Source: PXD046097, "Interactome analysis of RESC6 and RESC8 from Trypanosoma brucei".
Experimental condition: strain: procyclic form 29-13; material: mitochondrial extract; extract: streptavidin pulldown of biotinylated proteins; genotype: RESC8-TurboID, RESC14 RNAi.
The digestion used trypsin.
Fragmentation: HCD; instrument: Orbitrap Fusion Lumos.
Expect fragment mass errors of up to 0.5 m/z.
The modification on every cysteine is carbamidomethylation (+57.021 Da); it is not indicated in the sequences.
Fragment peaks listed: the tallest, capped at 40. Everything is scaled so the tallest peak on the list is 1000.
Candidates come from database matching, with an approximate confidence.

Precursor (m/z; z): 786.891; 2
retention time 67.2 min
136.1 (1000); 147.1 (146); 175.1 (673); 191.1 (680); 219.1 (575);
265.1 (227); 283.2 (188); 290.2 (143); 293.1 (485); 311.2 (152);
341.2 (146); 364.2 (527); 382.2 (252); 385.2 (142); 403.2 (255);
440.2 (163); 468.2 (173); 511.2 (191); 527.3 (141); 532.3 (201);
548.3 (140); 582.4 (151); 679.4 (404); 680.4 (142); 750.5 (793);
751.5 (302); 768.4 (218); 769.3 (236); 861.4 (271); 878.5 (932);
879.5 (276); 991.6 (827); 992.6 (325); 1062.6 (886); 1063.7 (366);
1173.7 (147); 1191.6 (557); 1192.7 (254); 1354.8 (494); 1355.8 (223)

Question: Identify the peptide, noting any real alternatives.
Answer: AFYEALQAFELDR
Confidence: near certain, 99%
Alternative assignments: none close

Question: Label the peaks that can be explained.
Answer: {"immonium Y": 136.1, "y1": 175.1, "a2": 191.1, "b2": 219.1, "y2": 290.2, "b3-H2O": 364.2, "b3": 382.2, "y3-H2O": 385.2, "y3": 403.2, "y7²⁺": 440.2, "b4": 511.2, "y4": 532.3, "b5": 582.4, "y5": 679.4, "y5+i": 680.4, "y6": 750.5, "y6+i": 751.5, "y7-NH3": 861.4, "y7": 878.5, "y7+i": 879.5, "y8": 991.6, "y8+i": 992.6, "y9": 1062.6, "y9+i": 1063.7, "y10-H2O": 1173.7, "y10": 1191.6, "y10+i": 1192.7, "y11": 1354.8, "y11+i": 1355.8}